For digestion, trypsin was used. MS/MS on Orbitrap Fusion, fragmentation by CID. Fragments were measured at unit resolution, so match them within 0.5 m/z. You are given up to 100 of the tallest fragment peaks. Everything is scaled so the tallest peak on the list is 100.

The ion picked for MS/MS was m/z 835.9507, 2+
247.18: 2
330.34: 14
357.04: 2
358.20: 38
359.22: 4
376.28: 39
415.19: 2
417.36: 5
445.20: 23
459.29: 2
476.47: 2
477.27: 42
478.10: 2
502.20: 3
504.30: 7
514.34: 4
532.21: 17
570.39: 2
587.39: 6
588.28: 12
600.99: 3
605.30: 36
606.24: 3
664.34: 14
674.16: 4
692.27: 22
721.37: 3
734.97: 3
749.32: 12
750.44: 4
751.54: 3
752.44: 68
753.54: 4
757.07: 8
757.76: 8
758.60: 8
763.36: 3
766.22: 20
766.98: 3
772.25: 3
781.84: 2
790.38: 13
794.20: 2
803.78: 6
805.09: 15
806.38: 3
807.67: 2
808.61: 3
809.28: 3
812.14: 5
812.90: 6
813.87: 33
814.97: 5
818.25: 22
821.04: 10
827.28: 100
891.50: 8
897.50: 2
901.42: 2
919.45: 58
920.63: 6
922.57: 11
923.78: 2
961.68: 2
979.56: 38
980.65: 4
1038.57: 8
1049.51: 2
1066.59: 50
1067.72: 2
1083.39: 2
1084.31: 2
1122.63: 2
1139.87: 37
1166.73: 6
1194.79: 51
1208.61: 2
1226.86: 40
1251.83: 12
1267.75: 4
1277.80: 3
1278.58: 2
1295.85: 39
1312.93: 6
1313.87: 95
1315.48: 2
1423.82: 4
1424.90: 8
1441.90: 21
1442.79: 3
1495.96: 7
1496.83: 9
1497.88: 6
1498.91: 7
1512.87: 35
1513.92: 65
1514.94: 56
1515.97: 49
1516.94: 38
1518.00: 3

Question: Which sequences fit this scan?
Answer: {"[TMT6plex]-QSSC[Carbamidomethyl]GK[Acetyl]FQTK[TMT6plex]": "high, 99%"}

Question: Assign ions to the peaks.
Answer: 330.34 [a1]; 358.20 [b1]; 376.28 [y1]; 417.36 [a2]; 445.20 [b2]; 459.29 [y2-H2O]; 477.27 [y2]; 478.10 [y2 13C]; 504.30 [a3]; 514.34 [b3-H2O]; 532.21 [b3]; 587.39 [y3-H2O]; 588.28 [y3-NH3]; 605.30 [y3]; 606.24 [y3 13C]; 664.34 [a4]; 692.27 [b4]; 721.37 [a5]; 749.32 [b5]; 750.44 [b5 13C]; 752.44 [y4]; 753.54 [y4 13C]; 827.28 [prec-H2O²⁺]; 891.50 [a6]; 901.42 [b6-H2O]; 919.45 [b6]; 920.63 [b6 13C]; 922.57 [y5]; 961.68 [y6-H2O]; 979.56 [y6]; 980.65 [y6 13C]; 1038.57 [a7]; 1049.51 [b7-NH3]; 1066.59 [b7]; 1067.72 [b7 13C]; 1122.63 [y7-NH3]; 1139.87 [y7]; 1194.79 [b8]; 1208.61 [y8-H2O]; 1226.86 [y8]; 1295.85 [b9]; 1313.87 [y9]

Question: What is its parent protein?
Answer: ATP-dependent RNA helicase DDX24 (DDX24, Q9GZR7), residues 12 to 21.

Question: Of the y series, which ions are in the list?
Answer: y1, y2, y3, y4, y5, y6, y7, y8 and y9.